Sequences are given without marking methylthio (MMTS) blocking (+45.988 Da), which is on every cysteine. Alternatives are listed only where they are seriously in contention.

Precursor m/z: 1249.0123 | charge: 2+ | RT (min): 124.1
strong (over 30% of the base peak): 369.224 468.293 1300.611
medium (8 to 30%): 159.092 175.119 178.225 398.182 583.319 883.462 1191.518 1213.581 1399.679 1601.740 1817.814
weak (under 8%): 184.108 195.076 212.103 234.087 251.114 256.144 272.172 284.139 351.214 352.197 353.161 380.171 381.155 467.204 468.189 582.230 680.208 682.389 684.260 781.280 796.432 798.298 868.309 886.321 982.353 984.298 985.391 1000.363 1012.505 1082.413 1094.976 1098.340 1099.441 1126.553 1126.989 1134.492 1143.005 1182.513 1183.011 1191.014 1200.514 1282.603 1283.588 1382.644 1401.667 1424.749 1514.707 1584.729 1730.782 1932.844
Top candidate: NPWS[Phospho]DSESDVSSNESNVDVPPR
ID confidence: firm
Other contenders: none close
PTMs: phosphorylation on S4
Chemical formula: C99H150N29O45P
Bonds covered: 20 of 21
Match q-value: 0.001
From protein: DNA topoisomerase 2-alpha (Top2a, Q01320)
Residues whose order the peaks leave open: N1-P2
Identified fragments:
y1: 175.119
y2: 272.172
y3: 369.224
y4: 468.293
y5: 583.319
y6: 682.389
y7: 796.432
y8: 883.462
y9: 1012.505
y10: 1126.553
y11: 1213.581
y12: 1300.611
y13: 1399.679
y14: 1514.707
y15: 1601.740
y16: 1730.782
y17: 1817.814
y18: 1932.844
b2: 212.103
b3: 398.182
b5: 680.208
b9: 1098.340
y3-H2O: 351.214
y3-NH3: 352.197
y12-H2O: 1282.603
y12-NH3: 1283.588
y13-NH3: 1382.644
y21-H3PO4²⁺: 1143.005
b2-NH3: 195.076
b3-H2O: 380.171
b3-NH3: 381.155
b4-H3PO4: 467.204
b5-H3PO4: 582.230
b7-H3PO4: 798.298
b9-H3PO4: 1000.363
b10-H3PO4: 1099.441
a2: 184.108
internal PW-CO: 256.144
internal PW: 284.139
Imm-W: 159.092

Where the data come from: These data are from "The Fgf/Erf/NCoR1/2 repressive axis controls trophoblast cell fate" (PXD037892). Derived from Mus musculus. The digesting enzyme was trypsin. Fragmentation type: HCD.